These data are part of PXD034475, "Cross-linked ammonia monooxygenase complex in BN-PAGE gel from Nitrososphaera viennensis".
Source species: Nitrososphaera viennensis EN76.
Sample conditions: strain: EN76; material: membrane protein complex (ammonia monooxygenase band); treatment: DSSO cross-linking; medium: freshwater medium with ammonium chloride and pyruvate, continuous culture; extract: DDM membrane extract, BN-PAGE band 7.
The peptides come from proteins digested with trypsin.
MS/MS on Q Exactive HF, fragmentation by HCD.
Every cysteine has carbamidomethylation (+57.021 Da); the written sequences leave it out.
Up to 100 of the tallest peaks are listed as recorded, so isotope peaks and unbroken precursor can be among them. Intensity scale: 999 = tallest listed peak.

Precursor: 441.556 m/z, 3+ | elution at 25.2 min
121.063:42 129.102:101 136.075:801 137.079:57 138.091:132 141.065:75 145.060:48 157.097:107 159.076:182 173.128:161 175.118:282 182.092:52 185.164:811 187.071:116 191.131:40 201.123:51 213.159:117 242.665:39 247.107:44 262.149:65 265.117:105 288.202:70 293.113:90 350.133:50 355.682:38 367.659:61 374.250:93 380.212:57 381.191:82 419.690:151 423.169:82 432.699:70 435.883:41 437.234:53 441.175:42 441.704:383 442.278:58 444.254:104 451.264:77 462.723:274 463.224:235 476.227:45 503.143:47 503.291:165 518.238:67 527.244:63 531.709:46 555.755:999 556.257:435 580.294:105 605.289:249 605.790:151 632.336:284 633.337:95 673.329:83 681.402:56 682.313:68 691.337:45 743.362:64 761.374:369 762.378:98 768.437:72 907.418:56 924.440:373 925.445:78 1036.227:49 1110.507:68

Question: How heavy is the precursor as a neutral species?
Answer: 1321.646 Da, obtained as 3 × (m/z − 1.00728).

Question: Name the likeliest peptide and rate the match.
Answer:
- LVGEYEEEKAR (almost certain, 99%)

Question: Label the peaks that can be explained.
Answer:
129.102: int. VG-CO
136.075: immonium Y
137.079: immonium Y+i
157.097: int. VG
159.076: int. GE-CO
175.118: y1
185.164: a2
187.071: int. GE
213.159: b2
265.117: int. EY-CO
293.113: int. EY
350.133: int. GEY
374.250: y3
381.191: y6(2+)
435.883: p-NH3(3+)
462.723: y7(2+)
463.224: y7(2+)+i
503.291: y4
518.238: y8-H2O(2+)
527.244: y8(2+)
555.755: y9(2+)
556.257: y9(2+)+i
605.289: y10(2+)
605.790: y10(2+)+i
632.336: y5
633.337: y5+i
743.362: y6-H2O
761.374: y6
762.378: y6+i
907.418: y7-NH3
924.440: y7
925.445: y7+i
1110.507: y9

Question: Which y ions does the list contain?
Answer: y1, y3, y4, y5, y6, y7, y8, y9 and y10.

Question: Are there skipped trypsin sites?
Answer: The peptide has 1, after K9.

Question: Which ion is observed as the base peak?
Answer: The signal at m/z 555.755 corresponds to y9(2+), namely the last 9 residues (GEYEEEKAR), charge 2+.

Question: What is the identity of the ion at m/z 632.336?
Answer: m/z 632.336: y5, the last 5 residues (EEKAR), charge 1+.